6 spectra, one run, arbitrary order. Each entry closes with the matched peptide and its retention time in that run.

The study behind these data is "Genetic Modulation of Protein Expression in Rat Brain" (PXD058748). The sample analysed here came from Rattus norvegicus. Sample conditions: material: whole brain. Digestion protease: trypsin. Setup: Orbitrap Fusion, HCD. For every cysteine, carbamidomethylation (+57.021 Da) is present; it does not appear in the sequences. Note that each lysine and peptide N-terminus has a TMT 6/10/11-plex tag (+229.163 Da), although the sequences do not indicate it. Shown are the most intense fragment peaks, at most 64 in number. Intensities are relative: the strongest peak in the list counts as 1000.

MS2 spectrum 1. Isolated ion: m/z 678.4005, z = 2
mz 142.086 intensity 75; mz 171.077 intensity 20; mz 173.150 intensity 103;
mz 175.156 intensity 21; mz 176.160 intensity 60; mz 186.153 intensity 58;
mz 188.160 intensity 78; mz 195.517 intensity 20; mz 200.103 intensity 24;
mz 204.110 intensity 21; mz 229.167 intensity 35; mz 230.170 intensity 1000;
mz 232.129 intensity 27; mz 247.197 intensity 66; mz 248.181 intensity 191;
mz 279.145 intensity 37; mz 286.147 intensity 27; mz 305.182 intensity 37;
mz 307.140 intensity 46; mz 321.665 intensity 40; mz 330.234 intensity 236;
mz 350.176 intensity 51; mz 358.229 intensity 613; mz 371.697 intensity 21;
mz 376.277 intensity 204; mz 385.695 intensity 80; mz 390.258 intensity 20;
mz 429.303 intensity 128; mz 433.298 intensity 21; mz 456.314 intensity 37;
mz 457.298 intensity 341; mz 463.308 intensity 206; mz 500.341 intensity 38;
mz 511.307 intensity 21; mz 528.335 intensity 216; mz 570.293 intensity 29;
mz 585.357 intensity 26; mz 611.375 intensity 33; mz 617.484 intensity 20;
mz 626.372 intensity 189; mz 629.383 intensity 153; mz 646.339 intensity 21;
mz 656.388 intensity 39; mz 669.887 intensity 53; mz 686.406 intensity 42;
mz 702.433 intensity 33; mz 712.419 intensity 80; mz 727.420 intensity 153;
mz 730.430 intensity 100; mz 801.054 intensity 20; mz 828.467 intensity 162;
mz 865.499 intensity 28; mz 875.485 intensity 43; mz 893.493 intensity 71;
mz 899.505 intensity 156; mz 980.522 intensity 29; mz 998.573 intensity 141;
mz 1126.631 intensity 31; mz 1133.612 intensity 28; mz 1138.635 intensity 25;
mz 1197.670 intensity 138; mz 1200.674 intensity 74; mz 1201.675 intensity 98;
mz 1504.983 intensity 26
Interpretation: QVATTYSK [very strong]
Peak identities: 230.170 (whole tag), 330.234 (a1), 358.229 (b1), 376.277 (y1), 429.303 (a2), 457.298 (b2), 463.308 (y2), 500.341 (a3), 511.307 (b3-NH3), 528.335 (b3), 611.375 (b4-H2O), 626.372 (y3), 629.383 (b4), 669.887 (parent-NH3^2), 702.433 (a5), 712.419 (b5-H2O), 727.420 (y4), 730.430 (b5), 828.467 (y5), 865.499 (a6), 875.485 (b6-H2O), 893.493 (b6), 899.505 (y6), 980.522 (b7), 998.573 (y7)
Retention time: 18.7 min

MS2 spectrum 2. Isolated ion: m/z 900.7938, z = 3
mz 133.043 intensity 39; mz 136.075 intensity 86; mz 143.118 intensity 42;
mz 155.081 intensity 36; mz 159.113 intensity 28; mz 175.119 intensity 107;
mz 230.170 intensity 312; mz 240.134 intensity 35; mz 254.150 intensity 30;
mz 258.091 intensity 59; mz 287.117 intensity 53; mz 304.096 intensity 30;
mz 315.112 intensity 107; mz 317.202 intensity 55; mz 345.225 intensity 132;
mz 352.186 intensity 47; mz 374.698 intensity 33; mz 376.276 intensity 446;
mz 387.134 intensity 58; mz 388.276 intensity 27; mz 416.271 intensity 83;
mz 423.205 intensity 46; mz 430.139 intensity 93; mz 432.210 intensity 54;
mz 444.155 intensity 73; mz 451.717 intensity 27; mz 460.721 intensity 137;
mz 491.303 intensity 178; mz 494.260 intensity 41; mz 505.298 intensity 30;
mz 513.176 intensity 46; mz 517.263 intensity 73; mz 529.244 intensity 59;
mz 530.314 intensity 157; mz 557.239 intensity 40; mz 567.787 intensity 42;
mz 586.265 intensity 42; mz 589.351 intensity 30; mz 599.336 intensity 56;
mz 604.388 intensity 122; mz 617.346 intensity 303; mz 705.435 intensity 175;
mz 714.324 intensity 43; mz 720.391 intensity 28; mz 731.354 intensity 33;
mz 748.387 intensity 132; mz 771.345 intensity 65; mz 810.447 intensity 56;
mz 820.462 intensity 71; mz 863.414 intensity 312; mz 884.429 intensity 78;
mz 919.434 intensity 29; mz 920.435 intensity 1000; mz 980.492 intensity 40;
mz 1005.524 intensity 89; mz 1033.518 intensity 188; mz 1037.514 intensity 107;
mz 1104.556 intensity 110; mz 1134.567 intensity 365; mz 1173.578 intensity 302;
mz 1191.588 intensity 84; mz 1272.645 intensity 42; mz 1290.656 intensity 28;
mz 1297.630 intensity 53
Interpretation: SVNSMDGLASVLYPGCDTLDK [very strong]
Peak identities: 133.043 (Imm-C(cam)), 136.075 (Imm-Y), 155.081 (int(PG)), 230.170 (whole tag), 304.096 (int(MDG)), 315.112 (int(PGC)), 317.202 (b1), 376.276 (y1), 388.276 (a2), 416.271 (b2), 430.139 (int(PGCD)), 491.303 (y2), 530.314 (b3), 567.787 (y8^2), 589.351 (a4), 599.336 (b4-H2O), 604.388 (y3), 617.346 (b4), 705.435 (y4), 720.391 (a5), 731.354 (b5-NH3), 748.387 (b5), 820.462 (y5), 863.414 (b6), 920.435 (b7), 980.492 (y6), 1005.524 (a8), 1033.518 (b8), 1037.514 (y7), 1104.556 (b9), 1134.567 (y8), 1173.578 (b10-H2O), 1191.588 (b10), 1272.645 (b11-H2O), 1290.656 (b11), 1297.630 (y9)
Retention time: 55.4 min

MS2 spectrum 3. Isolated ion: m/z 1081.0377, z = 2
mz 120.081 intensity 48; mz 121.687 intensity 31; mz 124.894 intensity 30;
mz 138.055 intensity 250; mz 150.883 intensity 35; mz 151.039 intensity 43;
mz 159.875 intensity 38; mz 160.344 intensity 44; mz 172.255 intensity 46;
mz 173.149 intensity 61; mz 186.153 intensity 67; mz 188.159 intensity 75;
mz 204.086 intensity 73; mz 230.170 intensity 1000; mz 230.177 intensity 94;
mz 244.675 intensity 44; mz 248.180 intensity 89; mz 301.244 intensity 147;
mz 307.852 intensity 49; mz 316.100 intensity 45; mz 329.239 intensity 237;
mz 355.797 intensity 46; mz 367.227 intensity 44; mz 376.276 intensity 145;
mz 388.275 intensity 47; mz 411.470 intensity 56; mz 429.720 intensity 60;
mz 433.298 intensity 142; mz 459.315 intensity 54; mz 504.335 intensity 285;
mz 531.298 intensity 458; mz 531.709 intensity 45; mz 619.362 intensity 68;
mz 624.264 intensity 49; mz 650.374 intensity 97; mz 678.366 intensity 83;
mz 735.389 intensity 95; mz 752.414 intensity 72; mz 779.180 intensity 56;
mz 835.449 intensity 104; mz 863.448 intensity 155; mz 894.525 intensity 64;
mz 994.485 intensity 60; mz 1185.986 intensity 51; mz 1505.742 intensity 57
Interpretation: VSDFGQMASGM(+15.99)SVDAGK [strong]; else VSDFGQM(+15.99)ASGMSVDAGK [very weak]
Positional isomers that this scan does not fully resolve.
Peak identities under the best match: 120.081 (Imm-F), 230.170 (whole tag), 301.244 (a1), 329.239 (b1), 376.276 (y1), 388.275 (a2), 433.298 (y2), 504.335 (y3), 531.298 (b3), 619.362 (y4), 650.374 (a4), 678.366 (b4), 735.389 (b5), 835.449 (a6), 863.448 (b6), 994.485 (b7)
Retention time: 36.6 min

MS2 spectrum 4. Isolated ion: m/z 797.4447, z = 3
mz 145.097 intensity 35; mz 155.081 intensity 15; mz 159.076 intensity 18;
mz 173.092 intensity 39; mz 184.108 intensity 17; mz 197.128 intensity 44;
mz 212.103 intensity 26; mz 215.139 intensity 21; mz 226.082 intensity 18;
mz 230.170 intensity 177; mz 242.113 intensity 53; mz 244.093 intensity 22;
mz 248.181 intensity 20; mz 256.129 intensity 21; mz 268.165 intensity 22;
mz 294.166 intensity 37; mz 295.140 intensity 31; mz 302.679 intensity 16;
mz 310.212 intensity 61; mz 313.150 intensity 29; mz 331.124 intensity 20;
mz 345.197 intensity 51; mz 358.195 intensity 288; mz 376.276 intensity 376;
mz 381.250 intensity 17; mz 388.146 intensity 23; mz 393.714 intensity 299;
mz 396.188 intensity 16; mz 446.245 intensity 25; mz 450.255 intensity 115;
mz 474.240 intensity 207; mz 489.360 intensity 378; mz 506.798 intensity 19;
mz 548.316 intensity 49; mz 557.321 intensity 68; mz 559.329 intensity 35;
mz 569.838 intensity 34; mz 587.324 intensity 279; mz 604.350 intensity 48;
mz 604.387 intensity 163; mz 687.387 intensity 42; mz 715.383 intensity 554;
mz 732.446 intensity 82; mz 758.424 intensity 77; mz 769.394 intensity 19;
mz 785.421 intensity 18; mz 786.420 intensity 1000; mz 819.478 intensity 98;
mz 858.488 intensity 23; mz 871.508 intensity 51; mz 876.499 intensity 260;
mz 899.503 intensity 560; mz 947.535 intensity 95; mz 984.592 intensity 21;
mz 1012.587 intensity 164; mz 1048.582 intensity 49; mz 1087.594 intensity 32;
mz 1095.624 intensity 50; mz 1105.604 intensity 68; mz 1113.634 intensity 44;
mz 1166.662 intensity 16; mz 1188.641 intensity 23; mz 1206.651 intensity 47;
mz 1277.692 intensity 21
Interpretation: DELQALLTATGTAGSQDIK [very strong]
Peak identities: 145.097 (int(TA-CO)), 155.081 (int(TA-H2O)), 159.076 (int(TG)), 173.092 (int(TA)), 197.128 (int(LT-H2O)), 215.139 (int(LT)), 230.170 (whole tag), 244.093 (int(QD)), 331.124 (int(SQD)), 345.197 (b1), 376.276 (y1), 388.146 (int(GSQD)), 446.245 (a2), 474.240 (b2), 489.360 (y2), 559.329 (a3), 587.324 (b3), 604.387 (y3), 687.387 (a4), 715.383 (b4), 732.446 (y4), 758.424 (a5), 769.394 (b5-NH3), 786.420 (b5), 819.478 (y5), 858.488 (y6-H2O), 871.508 (a6), 876.499 (y6), 899.503 (b6), 947.535 (y7), 984.592 (a7), 1012.587 (b7), 1048.582 (y8), 1087.594 (y9-H2O), 1095.624 (b8-H2O), 1105.604 (y9), 1113.634 (b8), 1166.662 (b9-H2O), 1188.641 (y10-H2O), 1206.651 (y10), 1277.692 (y11)
Retention time: 55.3 min

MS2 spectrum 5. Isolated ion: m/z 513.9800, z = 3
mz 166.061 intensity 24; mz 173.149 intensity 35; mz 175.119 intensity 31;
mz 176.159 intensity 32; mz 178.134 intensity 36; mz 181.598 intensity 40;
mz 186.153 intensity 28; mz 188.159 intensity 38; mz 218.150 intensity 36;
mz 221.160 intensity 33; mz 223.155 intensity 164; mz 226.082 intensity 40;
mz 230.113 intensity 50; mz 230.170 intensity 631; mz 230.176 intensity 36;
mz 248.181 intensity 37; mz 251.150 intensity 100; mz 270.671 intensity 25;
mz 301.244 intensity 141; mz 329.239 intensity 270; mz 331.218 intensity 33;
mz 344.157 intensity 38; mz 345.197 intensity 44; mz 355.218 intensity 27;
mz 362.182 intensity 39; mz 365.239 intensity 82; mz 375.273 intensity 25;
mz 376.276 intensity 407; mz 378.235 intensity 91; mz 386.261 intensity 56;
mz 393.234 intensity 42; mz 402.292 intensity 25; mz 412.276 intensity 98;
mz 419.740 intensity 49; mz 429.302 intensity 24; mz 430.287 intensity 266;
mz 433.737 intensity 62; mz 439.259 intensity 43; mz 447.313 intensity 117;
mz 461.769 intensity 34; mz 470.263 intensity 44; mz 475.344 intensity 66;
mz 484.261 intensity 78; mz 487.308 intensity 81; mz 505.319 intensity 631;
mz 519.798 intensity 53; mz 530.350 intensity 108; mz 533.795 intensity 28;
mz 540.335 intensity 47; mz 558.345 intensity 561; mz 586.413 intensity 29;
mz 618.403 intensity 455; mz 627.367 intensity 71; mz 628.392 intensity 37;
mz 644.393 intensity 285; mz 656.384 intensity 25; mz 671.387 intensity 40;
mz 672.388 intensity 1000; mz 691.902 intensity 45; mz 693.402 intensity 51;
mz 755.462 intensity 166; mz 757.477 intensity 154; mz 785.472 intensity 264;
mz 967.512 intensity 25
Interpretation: VTQNIHIEK [very strong]
Peak identities: 223.155 (int(IH-CO)), 230.113 (int(TQ)), 230.170 (whole tag), 251.150 (int(IH)), 301.244 (a1), 329.239 (b1), 344.157 (int(TQN)), 376.276 (y1), 378.235 (y4^2), 402.292 (a2), 412.276 (b2-H2O), 430.287 (b2), 461.769 (b6^2), 487.308 (y2-H2O), 505.319 (y2), 530.350 (a3), 540.335 (b3-H2O), 558.345 (b3), 618.403 (y3), 644.393 (a4), 672.388 (b4), 755.462 (y4), 757.477 (a5), 785.472 (b5)
Retention time: 24.3 min

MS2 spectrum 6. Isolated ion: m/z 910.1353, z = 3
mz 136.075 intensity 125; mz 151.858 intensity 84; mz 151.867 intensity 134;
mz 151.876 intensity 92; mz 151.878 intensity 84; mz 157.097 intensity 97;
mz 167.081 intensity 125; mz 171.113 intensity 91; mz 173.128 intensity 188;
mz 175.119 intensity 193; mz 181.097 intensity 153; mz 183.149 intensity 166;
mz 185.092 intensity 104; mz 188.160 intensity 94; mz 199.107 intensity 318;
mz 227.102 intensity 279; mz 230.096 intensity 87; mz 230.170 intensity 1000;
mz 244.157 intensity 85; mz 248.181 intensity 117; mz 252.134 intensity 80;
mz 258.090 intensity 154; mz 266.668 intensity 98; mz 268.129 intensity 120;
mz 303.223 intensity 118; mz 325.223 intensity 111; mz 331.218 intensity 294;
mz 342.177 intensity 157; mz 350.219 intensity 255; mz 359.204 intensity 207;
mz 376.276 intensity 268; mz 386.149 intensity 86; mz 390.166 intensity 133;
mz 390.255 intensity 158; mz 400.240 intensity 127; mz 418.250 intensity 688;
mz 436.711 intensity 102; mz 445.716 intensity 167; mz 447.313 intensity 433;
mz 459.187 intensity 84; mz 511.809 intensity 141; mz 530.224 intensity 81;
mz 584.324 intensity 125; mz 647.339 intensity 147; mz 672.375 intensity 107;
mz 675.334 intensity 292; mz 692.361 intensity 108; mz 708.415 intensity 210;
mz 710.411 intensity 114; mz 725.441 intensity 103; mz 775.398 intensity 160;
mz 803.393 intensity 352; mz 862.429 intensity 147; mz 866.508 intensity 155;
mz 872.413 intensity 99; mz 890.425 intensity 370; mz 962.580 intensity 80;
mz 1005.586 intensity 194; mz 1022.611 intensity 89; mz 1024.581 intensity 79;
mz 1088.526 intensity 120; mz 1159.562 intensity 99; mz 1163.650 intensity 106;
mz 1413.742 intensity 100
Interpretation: TSPCQSPTAPEYSAPSLPIRPSR [very strong]
Peak identities: 136.075 (Imm-Y), 175.119 (y1), 230.170 (whole tag), 303.223 (a1), 331.218 (b1), 342.177 (y3-NH3), 359.204 (y3), 386.149 (int(PCQ)), 390.166 (int(PEY)), 390.255 (a2), 400.240 (b2-H2O), 418.250 (b2), 511.809 (y9^2), 647.339 (a4), 672.375 (y12^2), 675.334 (b4), 708.415 (y6-NH3), 725.441 (y6), 775.398 (a5), 803.393 (b5), 862.429 (a6), 872.413 (b6-H2O), 890.425 (b6), 1005.586 (y9-NH3), 1022.611 (y9), 1088.526 (b8), 1159.562 (b9), 1163.650 (y11-NH3)
Retention time: 31.5 min